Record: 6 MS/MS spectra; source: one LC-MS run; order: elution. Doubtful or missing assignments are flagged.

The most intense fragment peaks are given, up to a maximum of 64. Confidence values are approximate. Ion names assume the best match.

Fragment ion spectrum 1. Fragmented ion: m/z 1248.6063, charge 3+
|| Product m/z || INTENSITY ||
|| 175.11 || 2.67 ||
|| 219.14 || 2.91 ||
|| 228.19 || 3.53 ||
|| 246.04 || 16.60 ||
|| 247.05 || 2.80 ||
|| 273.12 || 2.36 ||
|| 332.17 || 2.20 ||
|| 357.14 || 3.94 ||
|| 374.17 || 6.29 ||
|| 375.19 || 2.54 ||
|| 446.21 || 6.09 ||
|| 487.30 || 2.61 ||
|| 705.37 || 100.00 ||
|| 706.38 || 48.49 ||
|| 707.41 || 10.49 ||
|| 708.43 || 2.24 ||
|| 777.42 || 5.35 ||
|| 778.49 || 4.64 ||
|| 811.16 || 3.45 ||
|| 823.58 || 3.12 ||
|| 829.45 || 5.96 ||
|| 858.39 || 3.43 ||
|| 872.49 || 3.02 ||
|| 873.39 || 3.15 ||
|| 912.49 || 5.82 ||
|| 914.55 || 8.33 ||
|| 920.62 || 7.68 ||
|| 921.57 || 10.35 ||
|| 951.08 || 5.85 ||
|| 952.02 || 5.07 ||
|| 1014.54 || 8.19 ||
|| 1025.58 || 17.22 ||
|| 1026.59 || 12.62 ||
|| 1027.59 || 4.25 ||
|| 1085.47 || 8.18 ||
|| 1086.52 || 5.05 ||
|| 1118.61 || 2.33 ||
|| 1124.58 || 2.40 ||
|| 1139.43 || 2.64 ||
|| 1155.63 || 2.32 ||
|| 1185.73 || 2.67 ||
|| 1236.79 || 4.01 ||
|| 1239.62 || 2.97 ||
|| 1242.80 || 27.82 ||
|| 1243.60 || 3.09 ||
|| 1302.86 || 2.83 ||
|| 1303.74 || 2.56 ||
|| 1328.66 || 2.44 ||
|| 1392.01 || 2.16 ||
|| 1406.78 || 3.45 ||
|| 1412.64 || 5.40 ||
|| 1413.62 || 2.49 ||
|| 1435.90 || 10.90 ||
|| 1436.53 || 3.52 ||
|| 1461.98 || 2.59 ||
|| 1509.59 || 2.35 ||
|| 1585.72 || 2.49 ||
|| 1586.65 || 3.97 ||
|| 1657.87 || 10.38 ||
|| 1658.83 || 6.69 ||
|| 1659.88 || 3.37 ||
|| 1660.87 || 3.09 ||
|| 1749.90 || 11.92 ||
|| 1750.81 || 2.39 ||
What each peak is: 175.11 y1, 246.04 y2, 823.58 y14++, 1014.54 y18++, 1302.86 y23++, 1435.90 y25++, 273.12 b3, 873.39 b9, 1139.43 b11, 858.39 b16++, 1392.01 b25++, 228.19 y2-H2O, 1328.66 y12-NH3
Likeliest peptide: SGQAETLADHEGRHLLPSVVHYQQQGHSVGYDAR isolated at M+1
Posterior probability: 15%
Runners-up: SGQAETLADHEGRHLLPSVVHYQ[+0.9840]QQGHSVGYDAR, probability 5%; SGQAETLADHEGRHLLPSVVHYQQQ[+0.9840]GHSVGYDAR, probability 5%; SGQAETLADHEGR[+0.9840]HLLPSVVHYQQQGHSVGYDAR, probability 5%

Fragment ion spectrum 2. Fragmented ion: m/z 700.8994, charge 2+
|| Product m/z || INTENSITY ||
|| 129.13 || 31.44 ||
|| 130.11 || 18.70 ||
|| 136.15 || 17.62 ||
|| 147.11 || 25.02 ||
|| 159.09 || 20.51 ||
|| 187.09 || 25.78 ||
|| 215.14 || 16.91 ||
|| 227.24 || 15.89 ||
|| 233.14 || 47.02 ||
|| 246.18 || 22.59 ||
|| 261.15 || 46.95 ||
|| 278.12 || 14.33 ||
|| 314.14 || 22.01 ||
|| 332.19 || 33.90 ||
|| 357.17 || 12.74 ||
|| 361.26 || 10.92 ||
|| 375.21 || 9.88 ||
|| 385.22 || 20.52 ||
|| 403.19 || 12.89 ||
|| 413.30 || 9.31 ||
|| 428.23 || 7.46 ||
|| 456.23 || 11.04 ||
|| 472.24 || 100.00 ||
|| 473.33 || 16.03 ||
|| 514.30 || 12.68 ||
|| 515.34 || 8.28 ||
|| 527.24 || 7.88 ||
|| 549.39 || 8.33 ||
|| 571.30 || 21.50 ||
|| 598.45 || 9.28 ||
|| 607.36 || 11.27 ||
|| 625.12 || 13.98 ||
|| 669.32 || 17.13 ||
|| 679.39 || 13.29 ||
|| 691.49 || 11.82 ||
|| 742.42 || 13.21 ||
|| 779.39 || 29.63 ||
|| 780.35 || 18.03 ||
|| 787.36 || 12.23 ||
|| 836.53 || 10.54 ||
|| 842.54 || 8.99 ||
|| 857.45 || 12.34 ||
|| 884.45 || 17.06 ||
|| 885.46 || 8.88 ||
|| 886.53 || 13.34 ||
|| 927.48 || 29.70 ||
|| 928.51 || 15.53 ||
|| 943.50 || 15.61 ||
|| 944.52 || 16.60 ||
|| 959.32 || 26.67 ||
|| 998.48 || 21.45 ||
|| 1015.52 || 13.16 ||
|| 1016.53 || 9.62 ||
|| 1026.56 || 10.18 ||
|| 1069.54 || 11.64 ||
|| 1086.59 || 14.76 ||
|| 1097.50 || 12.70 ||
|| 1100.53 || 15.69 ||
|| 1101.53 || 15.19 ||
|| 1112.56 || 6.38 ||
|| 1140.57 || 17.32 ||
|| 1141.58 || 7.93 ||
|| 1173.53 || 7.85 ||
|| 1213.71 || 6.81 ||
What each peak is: none
Likeliest peptide: unknown

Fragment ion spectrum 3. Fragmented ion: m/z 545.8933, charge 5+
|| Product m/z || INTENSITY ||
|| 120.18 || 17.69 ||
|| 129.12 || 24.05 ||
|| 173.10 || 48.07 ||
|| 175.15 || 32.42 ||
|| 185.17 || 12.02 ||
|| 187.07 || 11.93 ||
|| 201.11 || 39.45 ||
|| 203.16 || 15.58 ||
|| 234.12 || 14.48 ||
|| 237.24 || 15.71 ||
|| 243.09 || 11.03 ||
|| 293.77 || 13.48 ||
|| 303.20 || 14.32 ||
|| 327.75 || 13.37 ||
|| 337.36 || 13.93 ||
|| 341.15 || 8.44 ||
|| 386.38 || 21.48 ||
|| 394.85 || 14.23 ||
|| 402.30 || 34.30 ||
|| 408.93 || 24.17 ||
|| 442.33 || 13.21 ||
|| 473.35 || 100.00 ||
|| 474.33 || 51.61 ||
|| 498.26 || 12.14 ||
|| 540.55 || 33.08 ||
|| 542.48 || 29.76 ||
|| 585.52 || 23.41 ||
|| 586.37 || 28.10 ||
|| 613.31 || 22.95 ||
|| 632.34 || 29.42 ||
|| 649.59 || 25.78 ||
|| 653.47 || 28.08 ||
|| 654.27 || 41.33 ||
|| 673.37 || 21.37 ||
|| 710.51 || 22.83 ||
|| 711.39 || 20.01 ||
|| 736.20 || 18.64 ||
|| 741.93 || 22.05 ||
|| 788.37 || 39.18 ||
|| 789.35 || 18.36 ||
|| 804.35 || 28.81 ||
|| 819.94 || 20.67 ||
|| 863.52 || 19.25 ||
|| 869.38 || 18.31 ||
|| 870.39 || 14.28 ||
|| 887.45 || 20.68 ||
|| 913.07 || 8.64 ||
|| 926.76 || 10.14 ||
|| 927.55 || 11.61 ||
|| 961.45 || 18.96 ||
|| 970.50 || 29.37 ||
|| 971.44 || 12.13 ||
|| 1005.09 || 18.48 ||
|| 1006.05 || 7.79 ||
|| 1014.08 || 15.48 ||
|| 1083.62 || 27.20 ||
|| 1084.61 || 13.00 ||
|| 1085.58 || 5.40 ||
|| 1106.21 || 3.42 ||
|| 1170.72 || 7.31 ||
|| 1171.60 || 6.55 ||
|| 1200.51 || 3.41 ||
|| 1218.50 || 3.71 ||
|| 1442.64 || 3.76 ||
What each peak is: 175.15 y1, 303.20 y2, 402.30 y3, 473.35 y4, 237.24 y4++, 586.37 y5, 293.77 y5++, 673.37 y6, 337.36 y6++, 788.37 y7, 394.85 y7++, 887.45 y8, 1083.62 y10, 1170.72 y11, 654.27 y12++, 970.50 y17++, 804.35 y22+++, 201.11 b2, 173.10 a2, 120.18 immonium F, 789.35 y7 isotope, 1084.61 y10 isotope
Likeliest peptide: ISN[+0.9840]GEGVERVFQTHSPVVDSIAVKR
Posterior probability: 70%
Runners-up: ISNGEGVERVFQ[+0.9840]THSPVVDSIAVKR, probability 10%; ISNGEGVERVFQTHSPVVDSIAVKR isolated at M+1, probability 5%
The extra dalton could be deamidation or an isotope peak.

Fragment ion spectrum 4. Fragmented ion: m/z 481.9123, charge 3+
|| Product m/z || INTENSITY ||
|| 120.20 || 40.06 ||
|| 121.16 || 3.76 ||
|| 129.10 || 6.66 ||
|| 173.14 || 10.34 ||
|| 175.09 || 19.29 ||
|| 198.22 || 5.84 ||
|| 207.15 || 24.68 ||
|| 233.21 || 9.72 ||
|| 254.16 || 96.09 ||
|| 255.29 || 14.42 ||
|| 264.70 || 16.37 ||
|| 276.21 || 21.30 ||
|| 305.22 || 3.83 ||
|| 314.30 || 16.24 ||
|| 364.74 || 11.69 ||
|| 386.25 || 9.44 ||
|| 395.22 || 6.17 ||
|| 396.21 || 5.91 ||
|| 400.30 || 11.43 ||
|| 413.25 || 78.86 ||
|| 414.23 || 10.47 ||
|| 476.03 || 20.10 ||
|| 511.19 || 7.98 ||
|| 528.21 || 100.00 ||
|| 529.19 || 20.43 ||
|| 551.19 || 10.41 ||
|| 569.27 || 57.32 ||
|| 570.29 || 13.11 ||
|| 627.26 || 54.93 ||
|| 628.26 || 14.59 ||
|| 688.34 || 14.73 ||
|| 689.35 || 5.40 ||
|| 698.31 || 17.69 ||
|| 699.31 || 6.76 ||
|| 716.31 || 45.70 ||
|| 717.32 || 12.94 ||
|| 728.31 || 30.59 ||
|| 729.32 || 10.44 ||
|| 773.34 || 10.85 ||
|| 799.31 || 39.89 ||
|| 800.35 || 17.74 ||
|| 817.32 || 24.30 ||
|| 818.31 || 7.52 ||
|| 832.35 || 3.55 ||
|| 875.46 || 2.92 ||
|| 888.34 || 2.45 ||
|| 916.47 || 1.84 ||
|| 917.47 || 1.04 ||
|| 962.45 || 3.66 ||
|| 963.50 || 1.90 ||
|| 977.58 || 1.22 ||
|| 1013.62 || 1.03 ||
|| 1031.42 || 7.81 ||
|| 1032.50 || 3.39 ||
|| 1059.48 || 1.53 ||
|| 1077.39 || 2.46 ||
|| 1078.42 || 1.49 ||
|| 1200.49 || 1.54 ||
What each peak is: 175.09 y1, 276.21 y2, 413.25 y3, 207.15 y3++, 528.21 y4, 264.70 y4++, 627.26 y5, 314.30 y5++, 728.31 y6, 364.74 y6++, 875.46 y7, 962.45 y8, 1077.39 y9, 254.16 b2, 569.27 b5, 716.31 b6, 817.32 b7, 916.47 b8, 1031.42 b9, 395.22 y3-H2O, 511.19 y4-NH3, 551.19 b5-H2O, 698.31 b6-H2O, 400.30 b7-H2O++, 688.34 a6, 476.03 p-H2O+++, 120.20 immonium F, 414.23 y3 isotope, 529.19 y4 isotope, 570.29 b5 isotope, 628.26 y5 isotope, 699.31 b6-H2O isotope, 717.32 b6 isotope, 729.32 y6 isotope, 818.31 b7 isotope, 917.47 b8 isotope, 963.50 y8 isotope, 1032.50 b9 isotope, 1078.42 y9 isotope
Likeliest peptide: [+43.0058]-PLLDSFTVDHTR
Posterior probability: 90%

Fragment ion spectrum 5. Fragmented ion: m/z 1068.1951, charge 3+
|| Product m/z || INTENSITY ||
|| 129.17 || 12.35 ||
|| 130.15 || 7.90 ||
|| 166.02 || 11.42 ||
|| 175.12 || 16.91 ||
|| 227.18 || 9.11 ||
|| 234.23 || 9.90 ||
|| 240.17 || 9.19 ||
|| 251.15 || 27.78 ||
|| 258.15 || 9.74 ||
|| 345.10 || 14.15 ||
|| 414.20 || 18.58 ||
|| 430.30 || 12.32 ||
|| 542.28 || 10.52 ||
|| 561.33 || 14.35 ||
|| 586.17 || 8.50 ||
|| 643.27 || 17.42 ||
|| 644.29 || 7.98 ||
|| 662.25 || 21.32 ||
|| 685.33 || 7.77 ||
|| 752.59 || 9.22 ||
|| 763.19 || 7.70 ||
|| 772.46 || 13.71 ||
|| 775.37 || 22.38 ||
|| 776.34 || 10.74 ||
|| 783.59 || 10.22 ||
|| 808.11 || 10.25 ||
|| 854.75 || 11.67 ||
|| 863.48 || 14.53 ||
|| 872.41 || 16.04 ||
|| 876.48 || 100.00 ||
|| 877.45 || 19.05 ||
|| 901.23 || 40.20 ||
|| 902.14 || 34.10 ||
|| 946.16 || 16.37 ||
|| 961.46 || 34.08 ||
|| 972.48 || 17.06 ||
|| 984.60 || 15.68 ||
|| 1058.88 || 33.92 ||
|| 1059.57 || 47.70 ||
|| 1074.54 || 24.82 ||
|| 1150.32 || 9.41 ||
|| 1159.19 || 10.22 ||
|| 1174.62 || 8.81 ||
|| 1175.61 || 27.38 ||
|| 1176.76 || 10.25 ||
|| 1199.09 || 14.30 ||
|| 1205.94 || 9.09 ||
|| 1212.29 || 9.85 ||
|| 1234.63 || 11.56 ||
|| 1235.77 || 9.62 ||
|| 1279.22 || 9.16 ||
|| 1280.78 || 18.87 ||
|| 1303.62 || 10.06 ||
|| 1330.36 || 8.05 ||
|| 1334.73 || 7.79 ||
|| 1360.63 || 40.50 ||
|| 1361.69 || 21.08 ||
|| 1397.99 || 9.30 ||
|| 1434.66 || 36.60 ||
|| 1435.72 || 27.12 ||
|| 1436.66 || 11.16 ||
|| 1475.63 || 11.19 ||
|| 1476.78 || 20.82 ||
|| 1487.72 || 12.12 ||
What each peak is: 175.12 y1, 345.10 y3, 561.33 y5, 662.25 y6, 775.37 y7, 961.46 y8, 1074.54 y9, 1175.61 y10, 1303.62 y11, 1360.63 y12, 1174.62 y21++, 783.59 y21+++, 1280.78 y23++, 1476.78 y26++, 251.15 b2, 414.20 b3, 542.28 b4, 643.27 b5, 808.11 b14++, 872.41 b15++, 863.48 b15-H2O++, 776.34 y7 isotope, 1176.76 y10 isotope, 1361.69 y12 isotope
Likeliest peptide: LHYQTPN[+0.9840]KSEQEGTEVGQTLWLTTDVAR
Posterior probability: 65%
Runners-up: LHYQTPNKSEQ[+0.9840]EGTEVGQTLWLTTDVAR, probability 20%
The fragments leave the site open.

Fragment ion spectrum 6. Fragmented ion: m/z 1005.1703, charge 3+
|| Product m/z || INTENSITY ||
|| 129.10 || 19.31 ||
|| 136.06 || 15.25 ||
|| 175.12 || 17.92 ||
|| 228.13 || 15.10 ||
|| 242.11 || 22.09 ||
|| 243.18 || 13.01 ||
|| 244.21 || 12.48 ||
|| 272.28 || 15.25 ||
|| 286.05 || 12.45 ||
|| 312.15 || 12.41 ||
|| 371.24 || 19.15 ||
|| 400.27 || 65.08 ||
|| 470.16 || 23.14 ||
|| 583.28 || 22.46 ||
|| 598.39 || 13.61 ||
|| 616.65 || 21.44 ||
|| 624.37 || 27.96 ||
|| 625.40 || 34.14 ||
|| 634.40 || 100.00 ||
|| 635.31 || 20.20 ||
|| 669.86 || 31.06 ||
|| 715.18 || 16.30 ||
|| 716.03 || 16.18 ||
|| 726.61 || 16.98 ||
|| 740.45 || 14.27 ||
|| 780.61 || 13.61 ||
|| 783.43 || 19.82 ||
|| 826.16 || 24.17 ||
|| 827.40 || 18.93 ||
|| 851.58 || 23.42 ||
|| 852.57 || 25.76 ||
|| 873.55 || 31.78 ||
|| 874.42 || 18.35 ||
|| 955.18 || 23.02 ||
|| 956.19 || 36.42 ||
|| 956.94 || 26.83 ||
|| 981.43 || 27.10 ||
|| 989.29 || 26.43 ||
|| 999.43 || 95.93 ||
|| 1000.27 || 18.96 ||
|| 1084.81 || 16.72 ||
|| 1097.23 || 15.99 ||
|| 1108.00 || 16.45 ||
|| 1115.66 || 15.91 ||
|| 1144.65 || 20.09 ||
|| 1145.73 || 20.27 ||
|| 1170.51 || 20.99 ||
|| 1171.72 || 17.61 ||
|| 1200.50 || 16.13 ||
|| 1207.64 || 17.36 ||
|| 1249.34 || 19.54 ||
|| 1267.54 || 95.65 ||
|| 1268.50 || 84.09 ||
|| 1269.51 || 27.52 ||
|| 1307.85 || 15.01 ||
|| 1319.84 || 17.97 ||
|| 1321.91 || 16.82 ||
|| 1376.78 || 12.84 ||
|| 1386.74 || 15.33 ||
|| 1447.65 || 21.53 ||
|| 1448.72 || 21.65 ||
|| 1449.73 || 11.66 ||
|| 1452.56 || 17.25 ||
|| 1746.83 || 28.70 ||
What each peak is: 400.27 y3, 624.37 y5, 826.16 y7, 955.18 y8, 1170.51 y10, 1267.54 y11, 634.40 y11++, 669.86 y12++, 1452.56 y13, 726.61 y13++, 783.43 y14++, 1321.91 y23++, 129.10 b2, 242.11 b3, 371.24 b4, 470.16 b5, 583.28 b6, 852.57 b8, 981.43 b9, 1144.65 b10, 616.65 b11++, 1447.65 b13, 873.55 b16++, 286.05 y2-NH3, 136.06 immonium Y, 1268.50 y11 isotope, 1448.72 b13 isotope
Likeliest peptide: GAIEVLIREYSSELNAPSQESDSHPRK isolated at M+1
Posterior probability: 80%

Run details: Protease for the digest: trypsin. The measurements used Orbitrap Fusion as the mass spectrometer and HCD for fragmentation. Fragment tolerance: 0.5 m/z.